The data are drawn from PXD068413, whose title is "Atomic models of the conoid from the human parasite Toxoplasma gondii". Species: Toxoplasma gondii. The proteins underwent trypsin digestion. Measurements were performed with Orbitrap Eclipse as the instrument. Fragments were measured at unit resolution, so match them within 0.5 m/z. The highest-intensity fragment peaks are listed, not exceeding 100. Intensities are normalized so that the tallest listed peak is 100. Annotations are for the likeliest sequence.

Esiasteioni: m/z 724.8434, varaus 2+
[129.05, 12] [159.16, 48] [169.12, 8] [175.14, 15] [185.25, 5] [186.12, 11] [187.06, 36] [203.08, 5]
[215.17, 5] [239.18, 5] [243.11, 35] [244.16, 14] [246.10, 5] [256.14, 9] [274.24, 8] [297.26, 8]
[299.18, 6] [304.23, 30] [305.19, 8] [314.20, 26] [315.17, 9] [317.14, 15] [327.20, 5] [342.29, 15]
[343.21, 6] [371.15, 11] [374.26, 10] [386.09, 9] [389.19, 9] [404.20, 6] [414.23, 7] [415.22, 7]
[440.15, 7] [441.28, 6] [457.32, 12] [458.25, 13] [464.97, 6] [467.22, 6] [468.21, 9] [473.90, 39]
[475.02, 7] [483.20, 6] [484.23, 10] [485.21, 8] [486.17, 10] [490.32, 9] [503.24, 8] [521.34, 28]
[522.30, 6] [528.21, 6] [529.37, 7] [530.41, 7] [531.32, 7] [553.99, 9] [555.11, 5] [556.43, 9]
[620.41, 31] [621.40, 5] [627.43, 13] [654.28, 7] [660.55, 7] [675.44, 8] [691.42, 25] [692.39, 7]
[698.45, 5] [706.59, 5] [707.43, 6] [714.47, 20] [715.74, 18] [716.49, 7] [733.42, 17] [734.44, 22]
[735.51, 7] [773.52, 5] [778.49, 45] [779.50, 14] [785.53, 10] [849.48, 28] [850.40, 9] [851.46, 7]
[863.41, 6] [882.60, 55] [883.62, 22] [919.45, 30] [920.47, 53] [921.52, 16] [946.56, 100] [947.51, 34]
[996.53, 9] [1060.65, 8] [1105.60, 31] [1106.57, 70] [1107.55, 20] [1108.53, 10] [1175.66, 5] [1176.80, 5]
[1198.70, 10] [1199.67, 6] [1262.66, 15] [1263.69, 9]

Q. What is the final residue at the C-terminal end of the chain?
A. Arginine, symbol R.

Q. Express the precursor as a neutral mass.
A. A neutral mass of 1447.672 Da follows from (m/z − 1.00728) × 2.

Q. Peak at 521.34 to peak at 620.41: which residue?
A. Spacing 99.07 -> valine (V), residue mass 99.07.

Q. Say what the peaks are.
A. y9 at 946.56; a2 at 159.16; y7 at 778.49; y9²⁺ at 473.90; b2 at 187.06; y9 iso1 at 947.51; y5 at 620.41; y4 at 521.34; y8 at 849.48; y6 at 691.42; prec-H2O²⁺ at 715.74; y1 at 175.14; y12 at 1262.66; y7 iso1 at 779.50; b4-H2O at 371.15; y3 at 374.26; b5-NH3 at 486.17; b4 at 389.19; b3-H2O at 256.14; y8 iso1 at 850.40; y12 iso1 at 1263.69; y10 at 1060.65; b2-H2O at 169.12; b5 at 503.24; b3 at 274.24; y6 iso1 at 692.39; b7-NH3 at 654.28; y4 iso1 at 522.30; y5 iso1 at 621.40; y11 at 1175.66

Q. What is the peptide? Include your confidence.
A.
  SVSDNPASAVM(+15.99)QAR 99%

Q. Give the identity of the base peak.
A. That peak, m/z 946.56, is y9: the last 9 residues (PASAVMQAR), charge 1+.

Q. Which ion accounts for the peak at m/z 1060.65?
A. The ion at m/z 1060.65 is y10, corresponding to the last 10 residues (NPASAVMQAR), charge 1+.